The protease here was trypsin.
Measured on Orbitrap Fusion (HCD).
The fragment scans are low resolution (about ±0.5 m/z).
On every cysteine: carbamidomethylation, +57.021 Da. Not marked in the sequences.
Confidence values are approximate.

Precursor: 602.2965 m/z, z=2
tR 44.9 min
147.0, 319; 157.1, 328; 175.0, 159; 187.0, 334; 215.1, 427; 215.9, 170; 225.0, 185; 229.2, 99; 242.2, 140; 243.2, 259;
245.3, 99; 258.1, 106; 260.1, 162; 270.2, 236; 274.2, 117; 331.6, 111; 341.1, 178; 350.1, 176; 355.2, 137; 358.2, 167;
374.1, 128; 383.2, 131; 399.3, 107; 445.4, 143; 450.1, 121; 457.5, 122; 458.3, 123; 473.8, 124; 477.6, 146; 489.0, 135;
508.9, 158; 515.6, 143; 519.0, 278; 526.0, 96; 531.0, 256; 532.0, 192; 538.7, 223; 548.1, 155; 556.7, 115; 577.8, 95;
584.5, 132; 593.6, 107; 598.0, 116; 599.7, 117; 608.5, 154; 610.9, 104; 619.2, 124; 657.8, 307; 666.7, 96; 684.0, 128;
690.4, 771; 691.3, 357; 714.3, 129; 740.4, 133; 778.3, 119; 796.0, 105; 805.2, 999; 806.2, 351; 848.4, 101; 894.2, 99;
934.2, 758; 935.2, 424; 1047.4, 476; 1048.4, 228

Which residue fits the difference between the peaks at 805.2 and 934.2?
Gap 129.0: glutamate (E), residue mass 129.0.

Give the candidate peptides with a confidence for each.
GVLEDGTEEVR (0.99)

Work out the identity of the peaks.
805.2 → y7
690.4 → y6
934.2 → y8
1047.4 → y9
935.2 → y8 isotope
691.3 → y6 isotope
806.2 → y7 isotope
157.1 → b2
270.2 → b3
1048.4 → y9 isotope
175.0 → y1
242.2 → a3
274.2 → y2
399.3 → b4

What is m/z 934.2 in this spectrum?
m/z 934.2 is assigned as y8, that is, the last 8 residues (EDGTEEVR), charge 1+.

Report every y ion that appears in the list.
y1, y2, y6, y7, y8 and y9.

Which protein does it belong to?
Elongation factor G (fusA, D6GR12), residues 289 to 299.